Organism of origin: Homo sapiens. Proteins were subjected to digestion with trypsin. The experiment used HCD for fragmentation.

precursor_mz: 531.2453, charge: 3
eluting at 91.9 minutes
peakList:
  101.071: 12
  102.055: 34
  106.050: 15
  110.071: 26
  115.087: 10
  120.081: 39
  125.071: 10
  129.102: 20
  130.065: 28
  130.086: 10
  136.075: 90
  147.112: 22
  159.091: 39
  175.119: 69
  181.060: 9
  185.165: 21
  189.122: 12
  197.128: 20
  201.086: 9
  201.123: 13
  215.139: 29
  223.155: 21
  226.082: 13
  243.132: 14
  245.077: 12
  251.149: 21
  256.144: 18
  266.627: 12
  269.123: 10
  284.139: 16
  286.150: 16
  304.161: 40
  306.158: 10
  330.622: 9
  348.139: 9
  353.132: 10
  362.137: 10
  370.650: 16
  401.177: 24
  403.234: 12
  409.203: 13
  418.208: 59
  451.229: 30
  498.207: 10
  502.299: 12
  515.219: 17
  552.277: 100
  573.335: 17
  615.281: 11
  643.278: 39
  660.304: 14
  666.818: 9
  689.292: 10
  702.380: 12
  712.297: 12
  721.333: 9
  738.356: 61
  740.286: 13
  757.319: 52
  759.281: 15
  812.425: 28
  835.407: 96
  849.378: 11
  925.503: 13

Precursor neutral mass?
It comes to 1590.714 Da, via (m/z − 1.00728) × 3.

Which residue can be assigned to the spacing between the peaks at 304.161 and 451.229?
That is a gap of 147.068, so it matches phenylalanine (F) (residue mass 147.068).

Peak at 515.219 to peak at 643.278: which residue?
It works out to 128.059, which fits glutamine (Q) (residue mass 128.059).

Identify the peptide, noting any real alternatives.
#1 ERN[Deamidated]NQNPWTFER | 85%
#2 ERNN[Deamidated]QNPWTFER | 15%

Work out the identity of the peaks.
- y1, 175.119
- y2, 304.161
- y3, 451.229
- y4, 552.277
- y5, 738.356
- y6, 835.407
- y6++, 418.208
- b2, 286.150
- b3, 401.177
- b4, 515.219
- b5, 643.278
- b6, 757.319
- y5-NH3, 721.333
- y6-H2O++, 409.203
- b2-NH3, 269.123
- b6-NH3++, 370.650
- a1, 102.055
- a5, 615.281
- PW-CO internal, 256.144
- PW internal, 284.139
- immonium Q, 101.071
- immonium F, 120.081
- immonium W, 159.091

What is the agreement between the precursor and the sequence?
Referenced to the computed m/z of 531.2464, the error is -2.2 ppm.

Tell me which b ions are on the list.
b2, b3, b4, b5 and b6.

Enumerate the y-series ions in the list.
y1, y2, y3, y4, y5 and y6.

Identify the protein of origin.
Large ribosomal subunit protein uL16m (MRPL16, Q9NX20), residues 206 to 217.